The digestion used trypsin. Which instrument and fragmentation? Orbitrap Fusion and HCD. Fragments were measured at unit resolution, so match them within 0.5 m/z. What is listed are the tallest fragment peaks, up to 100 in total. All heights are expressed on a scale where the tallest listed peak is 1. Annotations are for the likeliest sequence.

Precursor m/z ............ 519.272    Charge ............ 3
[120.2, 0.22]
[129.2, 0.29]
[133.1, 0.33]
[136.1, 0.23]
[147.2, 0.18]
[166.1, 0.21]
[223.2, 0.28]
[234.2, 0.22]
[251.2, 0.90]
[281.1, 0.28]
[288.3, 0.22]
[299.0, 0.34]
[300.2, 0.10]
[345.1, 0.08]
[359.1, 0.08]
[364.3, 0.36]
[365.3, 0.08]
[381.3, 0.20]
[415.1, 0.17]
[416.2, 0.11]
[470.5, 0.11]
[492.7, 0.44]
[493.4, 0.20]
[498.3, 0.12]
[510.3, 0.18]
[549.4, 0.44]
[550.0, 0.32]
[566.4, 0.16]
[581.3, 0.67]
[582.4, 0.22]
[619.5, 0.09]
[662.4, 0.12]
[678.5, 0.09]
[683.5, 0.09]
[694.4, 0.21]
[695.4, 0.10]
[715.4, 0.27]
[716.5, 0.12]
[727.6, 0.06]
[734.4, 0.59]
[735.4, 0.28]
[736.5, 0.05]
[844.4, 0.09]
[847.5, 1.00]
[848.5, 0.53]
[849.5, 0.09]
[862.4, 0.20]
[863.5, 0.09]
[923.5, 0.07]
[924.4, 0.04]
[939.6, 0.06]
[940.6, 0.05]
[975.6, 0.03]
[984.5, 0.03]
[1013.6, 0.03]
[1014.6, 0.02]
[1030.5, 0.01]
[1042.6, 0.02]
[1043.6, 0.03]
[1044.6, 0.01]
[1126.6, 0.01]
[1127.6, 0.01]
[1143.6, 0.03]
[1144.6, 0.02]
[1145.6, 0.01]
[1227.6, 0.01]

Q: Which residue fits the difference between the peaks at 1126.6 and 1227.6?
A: A difference of 101.0 is observed; it matches threonine (T), residue mass 101.0.

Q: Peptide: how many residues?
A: Residue count: 14.

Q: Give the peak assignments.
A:
m/z 120.2: imm. F
m/z 129.2: y1-H2O
m/z 136.1: imm. Y
m/z 147.2: y1
m/z 364.3: y3-NH3
m/z 365.3: y3-NH3 iso1
m/z 381.3: y3
m/z 493.4: y4-NH3
m/z 498.3: y9-H2O++
m/z 510.3: y4
m/z 581.3: y5
m/z 678.5: y12++
m/z 694.4: y6
m/z 695.4: y6 iso1
m/z 715.4: b7
m/z 716.5: b7 iso1
m/z 844.4: b8-H2O
m/z 862.4: b8
m/z 863.5: b8 iso1
m/z 939.6: y8-NH3
m/z 975.6: b9
m/z 1013.6: y9
m/z 1014.6: y9 iso1
m/z 1126.6: y10
m/z 1127.6: y10 iso1
m/z 1227.6: y11

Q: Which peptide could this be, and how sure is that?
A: AEKTLGDFLAEYAK, near certain

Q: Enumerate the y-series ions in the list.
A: y1, y3, y4, y5, y6, y9, y10, y11 and y12.

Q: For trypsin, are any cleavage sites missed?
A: 1 left uncut: after K3.

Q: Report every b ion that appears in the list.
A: b7, b8 and b9.

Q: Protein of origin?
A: Poly [ADP-ribose] polymerase (Parp1, Q921K2), residues 106 to 119.